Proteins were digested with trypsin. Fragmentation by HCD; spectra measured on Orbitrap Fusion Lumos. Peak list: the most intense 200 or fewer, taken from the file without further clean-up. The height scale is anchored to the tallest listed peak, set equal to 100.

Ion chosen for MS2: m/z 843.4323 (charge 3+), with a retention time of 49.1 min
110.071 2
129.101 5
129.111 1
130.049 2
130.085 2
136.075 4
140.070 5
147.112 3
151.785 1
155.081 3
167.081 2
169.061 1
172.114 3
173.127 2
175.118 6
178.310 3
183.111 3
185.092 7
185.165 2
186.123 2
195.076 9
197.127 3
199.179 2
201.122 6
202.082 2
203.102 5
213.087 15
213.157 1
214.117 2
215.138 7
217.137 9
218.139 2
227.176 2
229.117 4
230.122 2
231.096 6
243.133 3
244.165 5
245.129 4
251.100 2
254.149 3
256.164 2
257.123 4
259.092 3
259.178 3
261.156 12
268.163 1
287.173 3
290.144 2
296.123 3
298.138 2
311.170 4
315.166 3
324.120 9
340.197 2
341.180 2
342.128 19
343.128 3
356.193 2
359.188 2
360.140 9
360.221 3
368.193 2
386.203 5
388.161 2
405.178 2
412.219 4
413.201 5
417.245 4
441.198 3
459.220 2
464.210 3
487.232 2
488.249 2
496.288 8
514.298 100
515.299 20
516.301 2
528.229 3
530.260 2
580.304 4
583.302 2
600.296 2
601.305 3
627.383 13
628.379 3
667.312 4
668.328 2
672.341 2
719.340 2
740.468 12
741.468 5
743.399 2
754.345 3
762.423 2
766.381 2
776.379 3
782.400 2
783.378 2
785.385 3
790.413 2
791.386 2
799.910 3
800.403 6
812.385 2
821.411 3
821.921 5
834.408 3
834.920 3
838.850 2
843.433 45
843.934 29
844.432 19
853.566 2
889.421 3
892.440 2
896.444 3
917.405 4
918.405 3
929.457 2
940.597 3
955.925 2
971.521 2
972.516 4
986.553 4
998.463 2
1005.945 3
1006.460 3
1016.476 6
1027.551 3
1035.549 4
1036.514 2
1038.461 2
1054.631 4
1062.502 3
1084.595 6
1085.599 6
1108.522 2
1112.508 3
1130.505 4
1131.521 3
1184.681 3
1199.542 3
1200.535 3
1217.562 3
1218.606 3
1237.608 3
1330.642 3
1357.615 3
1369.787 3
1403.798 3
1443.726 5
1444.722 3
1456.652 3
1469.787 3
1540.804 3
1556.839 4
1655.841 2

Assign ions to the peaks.
147.112 is y1+, 261.156 is y3+, 360.221 is y4+, 417.245 is y5+, 514.298 is y6+, 627.383 is y7+, 740.468 is y8+, 853.566 is y9+, 940.597 is y10+, 1054.631 is y11+, 1403.798 is y14+, 1035.549 is y20++, 231.096 is b2+, 360.140 is b3+, 129.101 is y1-H2O+, 130.085 is y1-NH3+, 186.123 is y2-H2O+, 762.423 is y15-NH3++, 213.087 is b2-H2O+, 342.128 is b3-H2O+, 441.198 is b4-H2O+, 528.229 is b5-H2O+, 1357.615 is b12-H2O+, 1456.652 is b13-H2O+, 203.102 is a2+, 843.433 is prec+++, 155.081 is int PG, 173.127 is int SI-CO, 183.111 is int SI-H2O, 199.179 is int IL-CO, 201.122 is int SI, 202.082 is int SN, 214.117 is int VN, 227.176 is int IL, 229.117 is int EV, 254.149 is int PGV, 311.170 is int PGVG, 315.166 is int NSI, 356.193 is int NQL, 368.193 is int PGVGG, 388.161 is int HSY, 487.232 is int HSYV, 110.071 is immonium H, 136.075 is immonium Y, 343.128 is b3-H2O+ isotope, 515.299 is y6+ isotope, 516.301 is y6+ 2nd isotope, 741.468 is y8+ isotope

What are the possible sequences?
ETEVSSNQLHSYVNSILIPGVGGK
Assignment confidence: strong, 90%
Alternative assignments: n/a

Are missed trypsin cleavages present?
No missed cleavages.

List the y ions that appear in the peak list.
y1, y3, y4, y5, y6, y7, y8, y9, y10, y11, y14 and y20.